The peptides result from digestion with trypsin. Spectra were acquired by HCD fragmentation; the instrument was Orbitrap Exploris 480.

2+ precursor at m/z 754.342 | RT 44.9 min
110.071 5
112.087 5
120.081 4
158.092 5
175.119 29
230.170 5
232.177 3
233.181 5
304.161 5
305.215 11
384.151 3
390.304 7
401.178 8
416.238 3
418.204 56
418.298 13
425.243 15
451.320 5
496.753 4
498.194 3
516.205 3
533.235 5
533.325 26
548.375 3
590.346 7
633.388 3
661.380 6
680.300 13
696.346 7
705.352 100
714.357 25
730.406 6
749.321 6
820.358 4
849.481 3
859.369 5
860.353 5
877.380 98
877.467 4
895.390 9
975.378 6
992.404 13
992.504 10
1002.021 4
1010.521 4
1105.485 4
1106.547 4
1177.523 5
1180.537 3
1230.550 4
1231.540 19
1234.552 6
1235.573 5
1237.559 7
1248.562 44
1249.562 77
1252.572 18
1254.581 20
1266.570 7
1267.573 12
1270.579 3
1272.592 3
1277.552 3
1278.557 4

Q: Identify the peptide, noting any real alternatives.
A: [TMTpro]-LDGAS[Phospho]FDNER [secure]

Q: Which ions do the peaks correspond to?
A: precursor-H3PO4++ = 705.352 | y8-H3PO4 = 877.380 | y3 = 418.204 | y1 = 175.119 | b2 = 533.325 | b1 = 418.298 | y5 = 680.300 | y9-H3PO4 = 992.404 | whole tag = 305.215 | b7-H3PO4 = 992.504 | y3-NH3 = 401.178 | b3 = 590.346 | a1 = 390.304 | b5-H3PO4 = 730.406 | y6-H3PO4 = 749.321 | b4 = 661.380 | y2 = 304.161 | immonium R-NH3 = 112.087 | y1-NH3 = 158.092 | y4 = 533.235 | y7-H3PO4 = 820.358 | immonium F = 120.081 | b6-H3PO4 = 877.467 | b8-H3PO4 = 1106.547 | a4 = 633.388 | y4-NH3 = 516.205

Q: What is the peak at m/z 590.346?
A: The peak at m/z 590.346 is the ion b3, which here means the first 3 residues (LDG), charge 1+.

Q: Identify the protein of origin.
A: E3 ubiquitin-protein ligase UBR5 (UBR5, O95071), residues 323 to 332.

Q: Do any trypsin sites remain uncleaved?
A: Zero missed sites.